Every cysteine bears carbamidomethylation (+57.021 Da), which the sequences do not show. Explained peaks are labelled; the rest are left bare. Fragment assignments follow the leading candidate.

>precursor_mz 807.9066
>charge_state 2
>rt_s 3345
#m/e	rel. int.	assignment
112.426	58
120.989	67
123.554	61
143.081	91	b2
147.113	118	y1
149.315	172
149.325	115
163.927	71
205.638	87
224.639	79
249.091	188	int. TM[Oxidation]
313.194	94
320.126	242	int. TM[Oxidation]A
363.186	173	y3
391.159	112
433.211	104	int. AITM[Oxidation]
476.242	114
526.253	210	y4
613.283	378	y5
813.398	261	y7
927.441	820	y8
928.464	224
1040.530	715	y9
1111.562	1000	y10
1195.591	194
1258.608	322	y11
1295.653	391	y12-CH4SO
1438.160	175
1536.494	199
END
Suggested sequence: AAITM[Oxidation]AINSLSYSEK - very high
Mods: oxidation on M5; Formula: C69H115N17O25S; Intensity explained: 73%; Cleavages seen: 10 of 14; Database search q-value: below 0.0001; Neutral mass: 1613.799 Da; Residues the ladder does not order: I3-T4, S9-L10, S13-E14

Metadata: Source species: Staphylococcus aureus. Protease: trypsin. Spectra from Orbitrap Fusion Lumos.